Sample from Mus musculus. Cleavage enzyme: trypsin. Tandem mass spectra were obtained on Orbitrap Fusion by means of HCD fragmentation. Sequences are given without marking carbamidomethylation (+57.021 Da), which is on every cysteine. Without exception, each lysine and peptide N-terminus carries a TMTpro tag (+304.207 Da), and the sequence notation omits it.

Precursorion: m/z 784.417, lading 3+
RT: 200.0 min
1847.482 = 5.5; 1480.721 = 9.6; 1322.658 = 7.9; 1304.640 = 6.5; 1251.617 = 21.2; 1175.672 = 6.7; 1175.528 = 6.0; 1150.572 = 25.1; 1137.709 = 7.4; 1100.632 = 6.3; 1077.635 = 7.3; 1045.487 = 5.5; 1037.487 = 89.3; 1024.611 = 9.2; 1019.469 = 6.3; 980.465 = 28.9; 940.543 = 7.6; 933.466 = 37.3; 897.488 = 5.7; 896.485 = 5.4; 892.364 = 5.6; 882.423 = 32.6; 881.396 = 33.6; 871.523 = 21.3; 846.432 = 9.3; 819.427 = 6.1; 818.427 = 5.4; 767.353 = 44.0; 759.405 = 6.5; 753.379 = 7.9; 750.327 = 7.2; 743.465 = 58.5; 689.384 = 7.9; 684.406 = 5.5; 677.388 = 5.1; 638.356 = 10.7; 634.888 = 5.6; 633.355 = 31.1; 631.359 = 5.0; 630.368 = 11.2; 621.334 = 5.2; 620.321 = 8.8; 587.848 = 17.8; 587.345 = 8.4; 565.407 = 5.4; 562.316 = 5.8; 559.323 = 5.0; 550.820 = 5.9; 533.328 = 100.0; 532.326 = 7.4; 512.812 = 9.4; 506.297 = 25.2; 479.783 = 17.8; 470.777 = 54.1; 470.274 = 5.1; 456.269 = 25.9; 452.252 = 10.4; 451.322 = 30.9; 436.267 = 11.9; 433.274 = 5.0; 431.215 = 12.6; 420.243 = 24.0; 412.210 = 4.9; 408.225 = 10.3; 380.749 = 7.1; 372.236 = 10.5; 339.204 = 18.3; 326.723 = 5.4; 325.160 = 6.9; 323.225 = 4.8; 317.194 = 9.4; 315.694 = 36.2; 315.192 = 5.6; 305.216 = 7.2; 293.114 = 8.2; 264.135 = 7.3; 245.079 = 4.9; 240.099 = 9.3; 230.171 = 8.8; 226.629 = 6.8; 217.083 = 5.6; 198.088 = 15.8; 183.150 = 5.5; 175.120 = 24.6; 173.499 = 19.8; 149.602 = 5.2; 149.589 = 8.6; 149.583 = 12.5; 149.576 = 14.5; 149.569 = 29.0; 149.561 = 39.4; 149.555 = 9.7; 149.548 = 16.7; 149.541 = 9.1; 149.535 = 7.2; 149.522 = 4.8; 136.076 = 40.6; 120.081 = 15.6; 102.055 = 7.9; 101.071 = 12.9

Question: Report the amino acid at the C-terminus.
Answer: R = arginine.

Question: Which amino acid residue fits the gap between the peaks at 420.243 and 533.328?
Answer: Here the gap is 113.085, a match for leucine or isoleucine (L/I) with its residue mass of 113.084.

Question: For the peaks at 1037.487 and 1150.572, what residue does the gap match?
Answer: That is a gap of 113.085, so it matches leucine or isoleucine (L/I) (residue mass 113.084).

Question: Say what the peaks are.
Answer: 175.120 is y(1) +R | 767.353 is y(6) | 881.396 is y(7) +N | 980.465 is y(8) +V | 1037.487 is y(9) +G | 1150.572 is y(10) +L | 1251.617 is y(11) +T | 1322.658 is y(12) +A | 1480.721 is y(14) +SA | 420.243 is b(1) +D | 533.328 is b(2) +I | 743.465 is b(4) +PL | 871.523 is b(5) +Q | 1100.632 is b(8) +SAA | 750.327 is y(6)-NH3 | 1019.469 is y(9)-H2O | 1304.640 is y(12)-H2O | 940.543 is b(6)-H2O | 339.204 is int(PLQ) | 101.071 is imm(Q) | 136.076 is imm(Y) | 305.216 is whole tag

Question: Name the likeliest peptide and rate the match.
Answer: DIPLQSAATLGVNPCTAYR (99%)

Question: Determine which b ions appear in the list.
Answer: b1, b2, b4, b5 and b8.

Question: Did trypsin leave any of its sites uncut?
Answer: None present.